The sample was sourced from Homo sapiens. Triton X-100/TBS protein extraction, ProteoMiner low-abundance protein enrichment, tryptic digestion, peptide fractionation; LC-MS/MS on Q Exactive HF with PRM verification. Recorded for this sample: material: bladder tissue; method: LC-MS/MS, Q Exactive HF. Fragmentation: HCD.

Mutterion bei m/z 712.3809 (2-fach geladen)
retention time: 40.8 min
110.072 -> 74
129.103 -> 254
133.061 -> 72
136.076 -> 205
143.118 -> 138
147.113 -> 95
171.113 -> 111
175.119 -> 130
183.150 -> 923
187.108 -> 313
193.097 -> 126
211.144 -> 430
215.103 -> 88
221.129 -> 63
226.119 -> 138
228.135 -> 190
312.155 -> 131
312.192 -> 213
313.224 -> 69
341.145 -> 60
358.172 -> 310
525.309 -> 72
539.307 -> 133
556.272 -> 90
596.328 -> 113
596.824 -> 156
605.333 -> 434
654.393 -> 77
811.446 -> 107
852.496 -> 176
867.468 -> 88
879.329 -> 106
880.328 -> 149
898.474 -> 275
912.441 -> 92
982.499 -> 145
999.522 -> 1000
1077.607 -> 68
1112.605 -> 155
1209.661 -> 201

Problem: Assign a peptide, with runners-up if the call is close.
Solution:
1. DVPITSVRPTPQN (99%)

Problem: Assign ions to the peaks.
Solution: 133.061 y1, 183.150 int. PI-CO, 187.108 a2, 211.144 int. PI, 215.103 b2, 226.119 int. PQ, 312.155 b3, 312.192 int. PIT, 341.145 y3-NH3, 358.172 y3, 556.272 y5, 596.328 y11-H2O(2+), 596.824 y11-NH3(2+), 605.333 y11(2+), 654.393 int. PITSVR, 811.446 y7, 898.474 y8, 982.499 y9-NH3, 999.522 y9, 1112.605 y10, 1209.661 y11

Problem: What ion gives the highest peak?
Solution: Peak m/z 999.522 -> y9: the last 9 residues (TSVRPTPQN), charge 1+.

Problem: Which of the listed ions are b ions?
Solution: b2 and b3.

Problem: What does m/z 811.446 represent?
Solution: The ion y7 accounts for m/z 811.446: the last 7 residues (VRPTPQN), charge 1+.